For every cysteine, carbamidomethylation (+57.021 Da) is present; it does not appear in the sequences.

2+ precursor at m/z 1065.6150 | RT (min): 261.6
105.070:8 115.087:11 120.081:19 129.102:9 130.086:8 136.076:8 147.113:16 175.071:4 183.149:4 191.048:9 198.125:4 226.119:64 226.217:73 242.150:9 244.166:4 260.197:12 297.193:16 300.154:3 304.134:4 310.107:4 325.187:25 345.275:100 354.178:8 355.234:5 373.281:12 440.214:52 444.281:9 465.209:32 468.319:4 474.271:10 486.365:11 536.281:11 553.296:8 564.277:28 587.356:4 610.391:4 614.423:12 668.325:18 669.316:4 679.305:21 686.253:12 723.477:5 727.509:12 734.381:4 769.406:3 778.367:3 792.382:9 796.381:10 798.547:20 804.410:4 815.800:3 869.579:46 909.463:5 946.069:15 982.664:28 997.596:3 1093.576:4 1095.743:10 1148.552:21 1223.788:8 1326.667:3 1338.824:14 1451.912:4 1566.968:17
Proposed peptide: (pyro)-QQPQVDLDQLIAALQILLK, 99%
Calculated monoisotopic mass: 2129.2096 Da | Precursor mass error: +2.7 ppm | Cleavages seen: 16 of 18 | Observed mass: 2129.215 Da | Order not fixed by the main ion series: Q1-Q2, P3-Q4
Identified fragments:
105.070 8 unassigned
115.087 11 unassigned
120.081 19 unassigned
129.102 9 y1-H2O
130.086 8 y1-NH3
136.076 8 unassigned
147.113 16 y1
175.071 4 unassigned
183.149 4 unassigned
191.048 9 unassigned
198.125 4 unassigned
226.119 64 unassigned
226.217 73 unassigned
242.150 9 unassigned
244.166 4 unassigned
260.197 12 y2
297.193 16 unassigned
300.154 3 unassigned
304.134 4 unassigned
310.107 4 unassigned
325.187 25 int(PQV)
345.275 100 unassigned
354.178 8 int(QPQ)
355.234 5 int(QLI)
373.281 12 y3
440.214 52 int(PQVD)
444.281 9 unassigned
465.209 32 b4
468.319 4 int(LQIL)
474.271 10 unassigned
486.365 11 y4
536.281 11 a5
553.296 8 int(PQVDL)
564.277 28 b5
587.356 4 unassigned
610.391 4 unassigned
614.423 12 y5
668.325 18 int(PQVDLD)
669.316 4 unassigned
679.305 21 b6
686.253 12 unassigned
723.477 5 unassigned
727.509 12 y6
734.381 4 unassigned
769.406 3 unassigned
778.367 3 unassigned
792.382 9 b7
796.381 10 unassigned
798.547 20 y7
804.410 4 unassigned
815.800 3 unassigned
869.579 46 y8
909.463 5 unassigned
946.069 15 y17++
982.664 28 y9
997.596 3 unassigned
1093.576 4 unassigned
1095.743 10 y10
1148.552 21 b10
1223.788 8 y11
1326.667 3 unassigned
1338.824 14 y12
1451.912 4 y13
1566.968 17 y14

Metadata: The sample analysed here came from Homo sapiens. The proteins were cleaved with trypsin. Fragmentation method: HCD.